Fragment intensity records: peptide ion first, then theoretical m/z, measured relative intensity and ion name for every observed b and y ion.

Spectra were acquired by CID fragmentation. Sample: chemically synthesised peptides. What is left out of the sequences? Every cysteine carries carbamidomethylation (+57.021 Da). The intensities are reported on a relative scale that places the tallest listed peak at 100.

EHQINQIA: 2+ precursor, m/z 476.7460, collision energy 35
<pre>
Masse 203.139, Int. 4 "y2"
Masse 331.198, Int. 2 "y3"
Masse 375.680, Int. 12 "b6^2+"
Masse 432.222, Int. 100 "b7^2+"
Masse 445.241, Int. 6 "y4"
Masse 508.251, Int. 5 "b4"
Masse 622.294, Int. 3 "b5"
Masse 750.353, Int. 24 "b6"
</pre>

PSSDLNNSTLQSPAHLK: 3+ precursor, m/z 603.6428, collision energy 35
<pre>
Masse 185.092, Int. 6 "b2"
Masse 199.132, Int. 1 "y3^2+"
Masse 260.197, Int. 7 "y2"
Masse 272.124, Int. 2 "b3"
Masse 283.176, Int. 7 "y5^2+"
Masse 326.692, Int. 3 "y6^2+"
Masse 387.151, Int. 13 "b4"
Masse 390.722, Int. 15 "y7^2+"
Masse 397.256, Int. 8 "y3"
Masse 447.264, Int. 16 "y8^2+"
Masse 468.293, Int. 6 "y4"
Masse 497.788, Int. 15 "y9^2+"
Masse 500.235, Int. 19 "b5"
Masse 541.304, Int. 14 "y10^2+"
Masse 565.346, Int. 67 "y5"
Masse 598.325, Int. 1 "y11^2+"
Masse 614.278, Int. 19 "b6"
Masse 652.378, Int. 91 "y6"
Masse 655.347, Int. 14 "y12^2+"
Masse 711.889, Int. 21 "y13^2+"
Masse 728.321, Int. 14 "b7"
Masse 769.402, Int. 5 "y14^2+"
Masse 775.366, Int. 26 "b15^2+"
Masse 780.436, Int. 91 "y7"
Masse 812.918, Int. 100 "y15^2+"
Masse 815.353, Int. 7 "b8"
Masse 831.908, Int. 13 "b16^2+"
Masse 856.434, Int. 67 "y16^2+"
Masse 893.520, Int. 37 "y8"
Masse 916.401, Int. 23 "b9"
Masse 994.568, Int. 21 "y9"
Masse 1029.485, Int. 7 "b10"
Masse 1081.600, Int. 3 "y10"
Masse 1157.543, Int. 2 "b11"
Masse 1244.575, Int. 1 "b12"
</pre>

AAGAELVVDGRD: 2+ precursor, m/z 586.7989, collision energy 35
<pre>
Masse 200.103, Int. 4 "b3"
Masse 271.140, Int. 6 "b4"
Masse 290.146, Int. 2 "y2"
Masse 347.167, Int. 25 "y3"
Masse 387.211, Int. 1 "y7^2+"
Masse 400.183, Int. 13 "b5"
Masse 451.733, Int. 2 "y8^2+"
Masse 462.194, Int. 51 "y4"
Masse 487.251, Int. 2 "y9^2+"
Masse 513.267, Int. 39 "b6"
Masse 515.762, Int. 7 "y10^2+"
Masse 520.280, Int. 100 "b11^2+"
Masse 551.280, Int. 7 "y11^2+"
Masse 561.263, Int. 87 "y5"
Masse 612.335, Int. 43 "b7"
Masse 660.331, Int. 72 "y6"
Masse 711.404, Int. 28 "b8"
Masse 773.415, Int. 39 "y7"
Masse 826.430, Int. 18 "b9"
Masse 883.452, Int. 2 "b10"
Masse 902.458, Int. 24 "y8"
Masse 973.495, Int. 2 "y9"
Masse 1030.516, Int. 10 "y10"
</pre>

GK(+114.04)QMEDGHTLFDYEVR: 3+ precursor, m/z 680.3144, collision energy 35
<pre>
Masse 214.616, Int. 2 "b3^2+"
Masse 274.187, Int. 29 "y2"
Masse 283.650, Int. 2 "y4^2+"
Masse 300.167, Int. 22 "b2"
Masse 341.164, Int. 1 "y5^2+"
Masse 402.171, Int. 3 "b6^2+"
Masse 403.230, Int. 6 "y3"
Masse 414.698, Int. 4 "y6^2+"
Masse 428.225, Int. 21 "b3"
Masse 430.682, Int. 1 "b7^2+"
Masse 471.240, Int. 2 "y7^2+"
Masse 499.211, Int. 12 "b8^2+"
Masse 521.764, Int. 8 "y8^2+"
Masse 549.735, Int. 18 "b9^2+"
Masse 559.266, Int. 11 "b4"
Masse 566.293, Int. 51 "y4"
Masse 590.293, Int. 14 "y9^2+"
Masse 606.277, Int. 56 "b10^2+"
Masse 618.804, Int. 37 "y10^2+"
Masse 688.308, Int. 6 "b5"
Masse 737.325, Int. 24 "b12^2+"
Masse 740.839, Int. 22 "y12^2+"
Masse 803.335, Int. 33 "b6"
Masse 806.359, Int. 100 "y13^2+"
Masse 818.857, Int. 4 "b13^2+"
Masse 828.389, Int. 65 "y6"
Masse 860.357, Int. 3 "b7"
Masse 870.388, Int. 99 "y14^2+"
Masse 883.378, Int. 46 "b14^2+"
Masse 932.912, Int. 9 "b15^2+"
Masse 941.473, Int. 32 "y7"
Masse 991.457, Int. 2 "y15^2+"
Masse 997.416, Int. 3 "b8"
Masse 1042.520, Int. 26 "y8"
Masse 1098.463, Int. 2 "b9"
Masse 1179.579, Int. 1 "y9"
Masse 1211.547, Int. 1 "b10"
Masse 1236.601, Int. 2 "y10"
Masse 1351.628, Int. 1 "y11"
</pre>

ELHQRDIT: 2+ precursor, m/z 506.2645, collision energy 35
<pre>
Masse 233.150, Int. 4 "y2"
Masse 243.134, Int. 1 "b2"
Masse 380.193, Int. 12 "b3"
Masse 385.201, Int. 90 "y6^2+"
Masse 390.193, Int. 34 "b6^2+"
Masse 441.743, Int. 19 "y7^2+"
Masse 446.735, Int. 100 "b7^2+"
Masse 632.336, Int. 26 "y5"
Masse 664.353, Int. 2 "b5"
Masse 769.395, Int. 7 "y6"
Masse 779.379, Int. 9 "b6"
Masse 892.464, Int. 3 "b7"
</pre>

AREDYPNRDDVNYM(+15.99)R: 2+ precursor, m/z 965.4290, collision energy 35
<pre>
Masse 357.188, Int. 10 "b3"
Masse 472.215, Int. 81 "b4"
Masse 635.278, Int. 14 "b5"
Masse 698.329, Int. 43 "y5"
Masse 732.331, Int. 5 "b6"
Masse 813.356, Int. 95 "y6"
Masse 846.374, Int. 19 "b7"
Masse 878.373, Int. 24 "b14^2+"
Masse 928.383, Int. 10 "y7"
Masse 929.910, Int. 10 "y14^2+"
Masse 1002.475, Int. 10 "b8"
Masse 1117.502, Int. 100 "b9"
Masse 1232.529, Int. 33 "b10"
Masse 1458.643, Int. 43 "y11"
Masse 1573.670, Int. 10 "y12"
</pre>

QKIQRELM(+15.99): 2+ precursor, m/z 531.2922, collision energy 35
<pre>
Masse 166.053, Int. 20 "y1"
Masse 448.769, Int. 40 "b7^2+"
Masse 498.303, Int. 100 "b4"
Masse 692.340, Int. 20 "y5"
Masse 805.424, Int. 60 "y6"
Masse 896.531, Int. 20 "b7"
</pre>

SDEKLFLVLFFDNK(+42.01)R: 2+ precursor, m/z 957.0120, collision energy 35
<pre>
Masse 332.109, Int. 1 "b3"
Masse 345.224, Int. 2 "y2"
Masse 459.267, Int. 20 "y3"
Masse 460.204, Int. 5 "b4"
Masse 540.795, Int. 1 "y8^2+"
Masse 573.288, Int. 16 "b5"
Masse 574.294, Int. 24 "y4"
Masse 720.356, Int. 17 "b6"
Masse 721.363, Int. 47 "y5"
Masse 727.882, Int. 1 "b12^2+"
Masse 791.461, Int. 13 "y12^2+"
Masse 833.440, Int. 32 "b7"
Masse 855.983, Int. 60 "y13^2+"
Masse 868.431, Int. 90 "y6"
Masse 869.956, Int. 2 "b14^2+"
Masse 913.496, Int. 4 "y14^2+"
Masse 932.509, Int. 55 "b8"
Masse 981.515, Int. 100 "y7"
Masse 1045.593, Int. 48 "b9"
Masse 1080.584, Int. 62 "y8"
Masse 1192.661, Int. 31 "b10"
Masse 1193.668, Int. 54 "y9"
Masse 1339.730, Int. 17 "b11"
Masse 1340.736, Int. 58 "y10"
Masse 1453.820, Int. 19 "y11"
Masse 1454.757, Int. 23 "b12"
Masse 1568.800, Int. 2 "b13"
Masse 1738.905, Int. 6 "b14"
</pre>

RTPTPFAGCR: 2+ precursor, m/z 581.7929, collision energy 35
<pre>
Masse 175.119, Int. 11 "y1"
Masse 258.156, Int. 20 "b2"
Masse 277.158, Int. 3 "b5^2+"
Masse 335.150, Int. 2 "y2"
Masse 350.692, Int. 1 "b6^2+"
Masse 354.168, Int. 12 "y6^2+"
Masse 355.209, Int. 1 "b3"
Masse 386.211, Int. 2 "b7^2+"
Masse 392.171, Int. 8 "y3"
Masse 404.692, Int. 2 "y7^2+"
Masse 414.722, Int. 4 "b8^2+"
Masse 453.219, Int. 9 "y8^2+"
Masse 456.257, Int. 33 "b4"
Masse 463.208, Int. 9 "y4"
Masse 494.737, Int. 8 "b9^2+"
Masse 503.742, Int. 3 "y9^2+"
Masse 553.309, Int. 18 "b5"
Masse 610.277, Int. 2 "y5"
Masse 700.378, Int. 20 "b6"
Masse 707.329, Int. 32 "y6"
Masse 771.415, Int. 33 "b7"
Masse 808.377, Int. 6 "y7"
Masse 828.436, Int. 16 "b8"
Masse 905.430, Int. 100 "y8"
Masse 988.467, Int. 37 "b9"
Masse 1006.477, Int. 75 "y9"
</pre>

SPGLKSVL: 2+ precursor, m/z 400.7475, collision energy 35
<pre>
Masse 132.102, Int. 21 "y1"
Masse 185.092, Int. 27 "b2"
Masse 223.652, Int. 3 "y4^2+"
Masse 231.170, Int. 7 "y2"
Masse 242.114, Int. 7 "b3"
Masse 308.705, Int. 3 "y6^2+"
Masse 318.202, Int. 2 "y3"
Masse 335.200, Int. 13 "b7^2+"
Masse 355.198, Int. 14 "b4"
Masse 357.231, Int. 100 "y7^2+"
Masse 446.297, Int. 20 "y4"
Masse 483.293, Int. 5 "b5"
Masse 559.381, Int. 9 "y5"
Masse 570.325, Int. 7 "b6"
Masse 616.403, Int. 77 "y6"
Masse 669.393, Int. 62 "b7"
Masse 713.456, Int. 2 "y7"
</pre>